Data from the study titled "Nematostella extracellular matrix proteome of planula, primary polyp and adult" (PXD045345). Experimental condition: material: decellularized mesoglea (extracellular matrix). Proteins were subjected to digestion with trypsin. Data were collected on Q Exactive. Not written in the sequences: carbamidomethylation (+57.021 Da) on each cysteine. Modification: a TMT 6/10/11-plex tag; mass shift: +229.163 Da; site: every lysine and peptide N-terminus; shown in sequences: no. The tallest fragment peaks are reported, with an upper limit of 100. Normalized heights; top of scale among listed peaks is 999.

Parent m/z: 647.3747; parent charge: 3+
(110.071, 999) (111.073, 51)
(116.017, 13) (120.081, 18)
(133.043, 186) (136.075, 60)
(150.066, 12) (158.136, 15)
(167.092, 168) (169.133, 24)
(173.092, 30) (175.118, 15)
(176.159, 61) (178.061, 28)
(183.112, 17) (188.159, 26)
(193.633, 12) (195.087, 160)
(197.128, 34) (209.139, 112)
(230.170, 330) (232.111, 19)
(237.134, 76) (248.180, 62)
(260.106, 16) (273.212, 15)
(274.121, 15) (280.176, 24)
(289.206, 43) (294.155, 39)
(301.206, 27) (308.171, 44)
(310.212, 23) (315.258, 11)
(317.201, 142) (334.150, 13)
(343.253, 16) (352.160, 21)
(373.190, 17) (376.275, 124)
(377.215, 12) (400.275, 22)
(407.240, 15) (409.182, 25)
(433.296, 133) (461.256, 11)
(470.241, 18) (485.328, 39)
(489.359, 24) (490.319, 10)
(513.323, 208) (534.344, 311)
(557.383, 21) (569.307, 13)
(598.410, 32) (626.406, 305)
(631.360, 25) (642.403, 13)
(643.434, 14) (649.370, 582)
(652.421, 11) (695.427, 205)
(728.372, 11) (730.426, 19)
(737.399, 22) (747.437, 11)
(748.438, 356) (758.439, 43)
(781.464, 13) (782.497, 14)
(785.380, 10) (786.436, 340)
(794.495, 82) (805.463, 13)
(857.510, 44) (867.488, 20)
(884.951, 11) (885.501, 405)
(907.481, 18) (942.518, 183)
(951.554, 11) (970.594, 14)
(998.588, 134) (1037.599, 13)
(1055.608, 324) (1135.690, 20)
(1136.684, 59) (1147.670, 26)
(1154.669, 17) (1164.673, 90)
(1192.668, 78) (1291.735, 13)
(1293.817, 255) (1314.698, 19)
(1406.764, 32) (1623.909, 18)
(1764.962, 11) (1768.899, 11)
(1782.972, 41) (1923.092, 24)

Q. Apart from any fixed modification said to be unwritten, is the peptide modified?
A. None.

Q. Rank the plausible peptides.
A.
1. SPVICVLGHVDTGK (almost certain, 99%)

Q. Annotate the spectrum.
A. imm. H at 110.07 | imm. H+i at 111.07 | imm. C(cam) at 133.04 | internal GH-CO at 167.09 | internal PV-CO at 169.13 | internal GH at 195.09 | internal PV at 197.13 | internal HV-CO at 209.14 | intact tag at 230.17 | internal CV-CO at 232.11 | internal HV at 237.13 | internal CV at 260.11 | internal IC at 274.12 | a1 at 289.21 | internal GHV at 294.16 | internal LGH at 308.17 | internal PVI at 310.21 | b1 at 317.20 | internal HVD at 352.16 | internal VIC at 373.19 | y1 at 376.28 | internal VLGH at 407.24 | internal GHVD at 409.18 | y2 at 433.30 | internal PVIC at 470.24 | a3 at 485.33 | b3 at 513.32 | y3 at 534.34 | internal PVICV at 569.31 | a4 at 598.41 | b4 at 626.41 | y4-H2O at 631.36 | y4 at 649.37 | y5-H2O at 730.43 | y5 at 748.44 | a5 at 758.44 | b5 at 786.44 | a6 at 857.51 | b6-H2O at 867.49 | b6 at 885.50 | y7 at 942.52 | a7 at 970.59 | b7 at 998.59 | b8-H2O at 1037.60 | b8 at 1055.61 | y9 at 1154.67 | a9 at 1164.67 | b9 at 1192.67 | b10 at 1291.74 | y10 at 1314.70 | b11 at 1406.76 | y13 at 1623.91